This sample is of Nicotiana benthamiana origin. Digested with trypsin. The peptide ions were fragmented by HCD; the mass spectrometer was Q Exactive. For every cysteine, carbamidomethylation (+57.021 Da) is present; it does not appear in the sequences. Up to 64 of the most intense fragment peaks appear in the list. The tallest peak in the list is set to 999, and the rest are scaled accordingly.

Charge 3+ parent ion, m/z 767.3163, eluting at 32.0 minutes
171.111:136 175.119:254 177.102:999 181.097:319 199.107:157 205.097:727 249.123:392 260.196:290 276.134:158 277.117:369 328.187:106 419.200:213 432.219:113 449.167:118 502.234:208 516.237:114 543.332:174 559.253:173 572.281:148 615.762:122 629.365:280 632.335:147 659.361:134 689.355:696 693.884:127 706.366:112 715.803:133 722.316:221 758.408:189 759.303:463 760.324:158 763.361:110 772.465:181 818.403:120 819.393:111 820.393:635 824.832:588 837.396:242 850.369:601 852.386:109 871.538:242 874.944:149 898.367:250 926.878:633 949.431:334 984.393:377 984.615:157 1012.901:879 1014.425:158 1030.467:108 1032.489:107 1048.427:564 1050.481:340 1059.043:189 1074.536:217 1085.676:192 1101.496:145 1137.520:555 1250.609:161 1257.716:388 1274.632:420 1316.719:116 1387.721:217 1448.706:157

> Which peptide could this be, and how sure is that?
GFAGN[+0.9840]GFMSAEYDDGGYDRNR - secure, 99%

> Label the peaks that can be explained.
175.119 is y1, 177.102 is a2, 205.097 is b2, 276.134 is b3, 419.200 is y7^2, 615.762 is y10^2, 715.803 is y12^2, 819.393 is y7-H2O, 824.832 is y14^2, 837.396 is y7, 898.367 is y15^2, 926.878 is y16^2, 984.393 is y17^2, 1012.901 is y18^2, 1048.427 is y19^2

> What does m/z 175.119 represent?
m/z 175.119 is identified as y1, representing the last residue (R), charge 1+.